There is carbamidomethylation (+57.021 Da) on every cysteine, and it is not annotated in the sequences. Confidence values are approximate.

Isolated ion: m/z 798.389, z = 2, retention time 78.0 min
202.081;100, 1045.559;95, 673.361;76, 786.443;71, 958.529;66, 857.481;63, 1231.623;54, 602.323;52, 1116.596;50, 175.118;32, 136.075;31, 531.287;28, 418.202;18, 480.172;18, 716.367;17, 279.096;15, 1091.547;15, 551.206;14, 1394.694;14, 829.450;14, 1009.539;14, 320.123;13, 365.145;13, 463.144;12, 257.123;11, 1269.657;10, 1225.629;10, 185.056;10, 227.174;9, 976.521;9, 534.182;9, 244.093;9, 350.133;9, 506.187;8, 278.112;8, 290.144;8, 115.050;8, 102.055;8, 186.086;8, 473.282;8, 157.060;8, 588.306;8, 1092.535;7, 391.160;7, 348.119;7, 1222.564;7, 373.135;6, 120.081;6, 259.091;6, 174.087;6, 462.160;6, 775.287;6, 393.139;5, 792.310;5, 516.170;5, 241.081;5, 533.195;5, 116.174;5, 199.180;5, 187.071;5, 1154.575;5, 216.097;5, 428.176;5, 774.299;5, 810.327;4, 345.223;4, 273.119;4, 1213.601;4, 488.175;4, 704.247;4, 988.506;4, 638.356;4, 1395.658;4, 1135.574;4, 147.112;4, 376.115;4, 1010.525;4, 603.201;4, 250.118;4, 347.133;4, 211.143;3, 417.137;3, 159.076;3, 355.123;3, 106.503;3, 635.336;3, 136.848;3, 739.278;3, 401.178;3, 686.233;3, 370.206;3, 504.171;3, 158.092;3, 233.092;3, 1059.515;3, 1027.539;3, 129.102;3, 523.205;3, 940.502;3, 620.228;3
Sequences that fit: {"SNYDASTALAALQDR": "99%"}
PTMs: none
Formula: C66H106N20O26
Monoisotopic mass: 1594.7587 Da
Share of listed intensity explained: 73%
Bond coverage: 13 of 14
Protein: Prefoldin subunit 3 (AXG93_517s1130, A0A176VI30)
Residues: 29-43
Protein's organism: Marchantia polymorpha
Ion assignments:
136.08: imm Y
158.09: y1-NH3
159.08: internal AS
174.09: a2
175.12: y1
185.06: b2-NH3
187.07: internal DA
202.08: b2
216.10: internal QD-CO
244.09: internal QD
250.12: internal NY-CO
273.12: y2-NH3
278.11: internal NY
279.10: internal YD
290.14: y2
347.13: b3-H2O
348.12: b3-NH3
350.13: internal YDA
365.15: b3
393.14: internal NYD
401.18: y3-NH3
418.20: y3
462.16: b4-H2O
463.14: b4-NH3
480.17: b4
531.29: y4
533.20: b5-H2O
534.18: b5-NH3
551.21: b5
602.32: y5
620.23: b6-H2O
673.36: y6
786.44: y7
792.31: b8-H2O
810.33: b8
857.48: y8
958.53: y9
1045.56: y10
1116.60: y11
1231.62: y12
1394.69: y13

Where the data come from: Sample origin: Marchantia polymorpha. Recorded for this sample: run type: fraction series; material: thallus with rhizoids; pooled conditions: Tak-1, Tak-2, Mpfer-1, Mpmri-1; extract: strong cation exchange fractionation; fraction: SCX fraction 5. Protease: trypsin. The instrument in this experiment was Q Exactive Plus; ions were fragmented by HCD.